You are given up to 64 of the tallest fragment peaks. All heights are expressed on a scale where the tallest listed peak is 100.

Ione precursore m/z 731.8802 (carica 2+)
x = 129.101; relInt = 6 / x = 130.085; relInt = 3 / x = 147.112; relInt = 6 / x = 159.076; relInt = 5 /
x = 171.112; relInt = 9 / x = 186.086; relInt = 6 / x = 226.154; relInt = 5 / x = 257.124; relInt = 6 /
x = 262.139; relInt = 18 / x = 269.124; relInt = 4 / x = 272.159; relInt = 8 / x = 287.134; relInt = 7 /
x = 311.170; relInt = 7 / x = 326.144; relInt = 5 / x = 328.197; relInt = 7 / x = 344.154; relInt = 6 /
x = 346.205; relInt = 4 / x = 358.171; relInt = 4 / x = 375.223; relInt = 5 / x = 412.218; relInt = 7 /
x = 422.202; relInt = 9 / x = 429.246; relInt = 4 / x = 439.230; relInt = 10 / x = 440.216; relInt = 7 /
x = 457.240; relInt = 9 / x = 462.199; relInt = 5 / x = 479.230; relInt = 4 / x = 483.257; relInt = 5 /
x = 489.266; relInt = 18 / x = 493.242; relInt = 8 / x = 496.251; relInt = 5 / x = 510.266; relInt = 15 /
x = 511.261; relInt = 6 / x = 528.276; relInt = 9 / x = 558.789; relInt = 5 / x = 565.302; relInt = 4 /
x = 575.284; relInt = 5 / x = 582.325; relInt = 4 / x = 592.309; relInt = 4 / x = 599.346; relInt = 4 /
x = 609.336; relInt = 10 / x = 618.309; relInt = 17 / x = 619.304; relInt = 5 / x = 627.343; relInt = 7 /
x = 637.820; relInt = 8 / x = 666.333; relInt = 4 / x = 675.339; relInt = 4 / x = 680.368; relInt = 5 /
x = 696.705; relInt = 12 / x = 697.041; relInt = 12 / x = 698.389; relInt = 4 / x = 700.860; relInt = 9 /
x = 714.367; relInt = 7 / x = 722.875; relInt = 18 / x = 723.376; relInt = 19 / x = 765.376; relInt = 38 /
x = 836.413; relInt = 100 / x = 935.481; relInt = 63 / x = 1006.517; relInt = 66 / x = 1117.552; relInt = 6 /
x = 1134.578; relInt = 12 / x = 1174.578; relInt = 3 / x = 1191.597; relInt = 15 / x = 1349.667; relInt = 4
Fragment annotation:
147.112 y1
262.139 y2
375.223 y3
489.266 y4
618.309 y5
765.376 y6
836.413 y7
935.481 y8
1006.517 y9
1134.578 y10
1191.597 y11
1349.667 y13
675.339 y13(2+)
171.112 b2
272.159 b3
457.240 b5
528.276 b6
627.343 b7
129.101 y1-H2O
130.085 y1-NH3
1117.552 y10-NH3
558.789 y10-H2O(2+)
1174.578 y11-NH3
637.820 y12-H2O(2+)
666.333 y13-H2O(2+)
311.170 b4-H2O
439.230 b5-H2O
440.216 b5-NH3
510.266 b6-H2O
609.336 b7-H2O
680.368 b8-H2O
429.246 a5
599.346 a7
722.875 prec-H2O(2+)
159.076 internal GT
186.086 internal GQ
257.124 internal GQA
269.124 internal TGQ-H2O
287.134 internal TGQ
344.154 internal GTGQ
358.171 internal TGQA
462.199 internal AFEN
723.376 prec-H2O(2+) M+1
Best candidate: LGTGQAVAFENIDK
Estimated confidence: confident
Modifications: none; Molecular formula: C64H103N17O22; Precursor error: -0.3 ppm; Taxon: Enterocloster citroniae; Neutral mass: 1461.746 Da

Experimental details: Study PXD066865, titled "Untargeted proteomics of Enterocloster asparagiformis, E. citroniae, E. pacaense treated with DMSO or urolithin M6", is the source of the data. Sample details: material: cell lysate; treatment: vehicle (DMSO); time: 4 h. The digest was prepared with trypsin. For these measurements the instrument was Orbitrap Fusion.